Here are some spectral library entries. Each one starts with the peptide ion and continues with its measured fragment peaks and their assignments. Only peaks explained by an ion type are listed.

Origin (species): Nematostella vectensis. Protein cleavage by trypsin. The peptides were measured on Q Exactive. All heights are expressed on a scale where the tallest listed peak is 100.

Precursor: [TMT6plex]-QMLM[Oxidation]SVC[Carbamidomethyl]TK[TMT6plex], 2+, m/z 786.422
> 133.043: 16 C(cam) immonium
> 230.169: 100 tag ion
> 330.232: 16 a1
> 358.227: 35 b1
> 376.274: 28 y1
> 461.273: 6 a2
> 477.322: 12 y2
> 489.267: 29 b2
> 574.357: 9 a3
> 602.352: 19 b3
> 637.351: 19 y3
> 685.387: 9 b4-CH4SO
> 736.421: 9 y4
> 772.421: 6 b5-CH4SO
> 823.451: 18 y5
> 871.487: 7 b6-CH4SO
> 906.488: 22 y6-CH4SO
> 1019.573: 14 y7-CH4SO
> 1150.611: 14 y8-CH4SO
How sure: very strong

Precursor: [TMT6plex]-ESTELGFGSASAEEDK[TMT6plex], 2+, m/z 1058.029
> 120.081: 4 F immonium
> 230.170: 100 tag ion
> 331.217: 16 a1
> 359.212: 37 b1
> 376.275: 98 y1
> 446.244: 14 b2
> 491.301: 21 y2
> 519.299: 5 a3
> 547.292: 18 b3
> 620.343: 18 y3
> 648.339: 16 a4
> 676.333: 68 b4
> 749.384: 14 y4
> 761.421: 7 a5
> 789.417: 37 b5
> 820.423: 13 y5
> 846.438: 31 b6
> 907.456: 22 y6
> 965.513: 13 a7
> 978.492: 11 y7
> 993.507: 19 b7
> 1049.021: 34 precursor-H2O^2
> 1050.526: 11 b8
> 1065.523: 9 y8
> 1122.547: 30 y9
> 1137.559: 12 b9
> 1190.591: 5 b10-H2O
> 1208.595: 9 b10
> 1269.611: 13 y10
> 1295.624: 7 b11
> 1326.633: 44 y11
> 1366.664: 4 b12
> 1439.714: 18 y12
> 1495.700: 9 b13
> 1568.756: 7 y13
> 1624.745: 5 b14
> 1669.797: 7 y14
> 1739.780: 23 b15
> 1756.838: 10 y15
How sure: very strong

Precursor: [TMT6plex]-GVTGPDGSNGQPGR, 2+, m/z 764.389
> 101.071: 3 Q immonium
> 112.087: 7 R-NH3 immonium
> 155.081: 6 internal GP
> 157.108: 3 y1-H2O
> 158.092: 7 y1-NH3
> 175.118: 20 y1
> 215.113: 5 y2-NH3
> 230.170: 32 tag ion
> 259.196: 6 a1
> 270.107: 2 internal GPD
> 287.191: 31 b1
> 312.165: 46 y3-NH3
> 329.192: 29 y3
> 358.264: 33 a2
> 386.259: 42 b2
> 457.251: 3 y4
> 459.312: 6 a3
> 487.306: 26 b3
> 514.272: 7 y5
> 544.328: 19 b4
> 611.287: 4 y6-NH3
> 628.314: 4 y6
> 715.346: 3 y7
> 754.354: 3 y8-H2O
> 756.407: 60 b6
> 772.367: 100 y8
> 813.427: 6 b7
> 870.368: 3 y9-NH3
> 872.467: 2 a8
> 882.448: 2 b8-H2O
> 887.392: 2 y9
> 900.459: 8 b8
> 984.446: 14 y10
> 996.493: 3 b9-H2O
> 1014.504: 8 b9
> 1024.441: 3 y11-NH3
> 1041.467: 27 y11
> 1071.522: 9 b10
> 1142.516: 34 y12
> 1171.587: 9 a11
> 1181.572: 2 b11-H2O
> 1182.553: 3 b11-NH3
> 1199.583: 27 b11
> 1241.583: 7 y13
How sure: very strong